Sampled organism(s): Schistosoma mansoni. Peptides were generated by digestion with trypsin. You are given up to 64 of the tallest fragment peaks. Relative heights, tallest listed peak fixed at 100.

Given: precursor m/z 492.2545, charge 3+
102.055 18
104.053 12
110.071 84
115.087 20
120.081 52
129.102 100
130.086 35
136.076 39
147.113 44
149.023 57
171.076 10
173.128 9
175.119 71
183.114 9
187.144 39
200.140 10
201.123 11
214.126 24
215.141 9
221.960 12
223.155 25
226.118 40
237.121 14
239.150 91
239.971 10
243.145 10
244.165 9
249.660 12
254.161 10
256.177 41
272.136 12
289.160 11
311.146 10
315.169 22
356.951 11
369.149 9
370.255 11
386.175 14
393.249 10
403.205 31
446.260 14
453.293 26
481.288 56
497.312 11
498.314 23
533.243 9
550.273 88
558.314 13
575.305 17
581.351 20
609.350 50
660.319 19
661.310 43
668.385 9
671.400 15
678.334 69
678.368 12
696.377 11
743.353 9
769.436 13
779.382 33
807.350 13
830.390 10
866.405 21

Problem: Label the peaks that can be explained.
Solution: 175.119 [y1 +R]; 289.160 [y2 +N]; 403.205 [y3 +N]; 550.273 [y4 +F]; 678.334 [y5 +Q]; 779.382 [y6 +T]; 866.405 [y7 +S]; 256.177 [b2 +VR]; 481.288 [b4 +PQ]; 609.350 [b5 +Q]; 696.377 [b6 +S]; 272.136 [y2-NH3]; 386.175 [y3-NH3]; 533.243 [y4-NH3]; 661.310 [y5-NH3]; 239.150 [b2-NH3]; 120.081 [b2-NH3^2+]; 678.368 [b6-H2O]; 453.293 [a4]; 581.351 [a5]; 668.385 [a6]; 226.118 [int. PQ]; 254.161 [int. RP]

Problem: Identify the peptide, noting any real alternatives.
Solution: VRPQQSTQFNNR 0.99

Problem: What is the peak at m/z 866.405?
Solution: m/z 866.405 represents y7, namely the last 7 residues (STQFNNR), charge 1+.

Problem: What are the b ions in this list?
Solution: b2, b4, b5 and b6.

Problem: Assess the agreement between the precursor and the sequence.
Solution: The computed m/z is 492.2552; the error is therefore -1.4 ppm.